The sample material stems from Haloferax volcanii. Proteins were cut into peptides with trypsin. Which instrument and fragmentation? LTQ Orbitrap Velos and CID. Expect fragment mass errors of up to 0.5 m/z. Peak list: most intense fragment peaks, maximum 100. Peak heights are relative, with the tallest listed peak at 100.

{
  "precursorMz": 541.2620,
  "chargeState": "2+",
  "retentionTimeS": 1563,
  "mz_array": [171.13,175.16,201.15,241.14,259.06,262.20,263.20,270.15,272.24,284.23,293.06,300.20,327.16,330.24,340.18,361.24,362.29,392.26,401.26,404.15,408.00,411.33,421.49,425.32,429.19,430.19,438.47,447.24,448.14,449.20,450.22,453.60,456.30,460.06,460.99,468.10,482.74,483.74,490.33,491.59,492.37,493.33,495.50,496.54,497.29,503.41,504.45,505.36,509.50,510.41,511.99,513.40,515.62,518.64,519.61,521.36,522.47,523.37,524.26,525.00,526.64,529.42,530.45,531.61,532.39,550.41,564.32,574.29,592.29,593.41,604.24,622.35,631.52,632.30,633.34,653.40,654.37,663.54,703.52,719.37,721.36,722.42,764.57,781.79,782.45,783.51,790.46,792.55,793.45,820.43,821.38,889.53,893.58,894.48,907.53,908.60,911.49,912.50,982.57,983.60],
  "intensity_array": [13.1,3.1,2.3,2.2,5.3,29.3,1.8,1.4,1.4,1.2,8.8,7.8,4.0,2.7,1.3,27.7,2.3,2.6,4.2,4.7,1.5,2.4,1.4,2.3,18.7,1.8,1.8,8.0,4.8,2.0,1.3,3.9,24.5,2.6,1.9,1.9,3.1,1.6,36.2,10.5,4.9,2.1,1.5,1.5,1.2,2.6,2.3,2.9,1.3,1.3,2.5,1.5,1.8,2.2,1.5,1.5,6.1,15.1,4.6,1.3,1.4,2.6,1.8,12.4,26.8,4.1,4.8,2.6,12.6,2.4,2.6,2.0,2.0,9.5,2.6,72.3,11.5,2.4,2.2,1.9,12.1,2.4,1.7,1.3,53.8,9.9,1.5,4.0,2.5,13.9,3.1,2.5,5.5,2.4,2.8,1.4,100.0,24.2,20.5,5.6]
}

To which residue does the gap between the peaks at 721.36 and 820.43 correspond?
It works out to 99.07, which fits valine (V) (residue mass 99.07).

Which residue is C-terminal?
R, that is, arginine.

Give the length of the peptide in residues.
The peptide is 9 residues long.

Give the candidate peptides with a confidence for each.
VAEEYEVSR [almost certain, 99%]

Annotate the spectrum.
171.13,b2
175.16,y1
262.20,y2
300.20,b3
361.24,y3
362.29,y3+i
401.26,a4
411.33,b4-H2O
429.19,b4
430.19,b4+i
447.24,y7-H2O^2
456.30,y7^2
490.33,y4
532.39,precursor-H2O^2
564.32,a5
574.29,b5-H2O
592.29,b5
593.41,b5+i
653.40,y5
654.37,y5+i
721.36,b6
722.42,b6+i
782.45,y6
783.51,y6+i
820.43,b7
821.38,b7+i
889.53,b8-H2O
907.53,b8
908.60,b8+i
911.49,y7
912.50,y7+i
982.57,y8
983.60,y8+i

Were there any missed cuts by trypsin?
No, none.

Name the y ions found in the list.
y1, y2, y3, y4, y5, y6, y7 and y8.

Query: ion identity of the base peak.
Assignment for m/z 911.49: y7, i.e. the last 7 residues (EEYEVSR), charge 1+.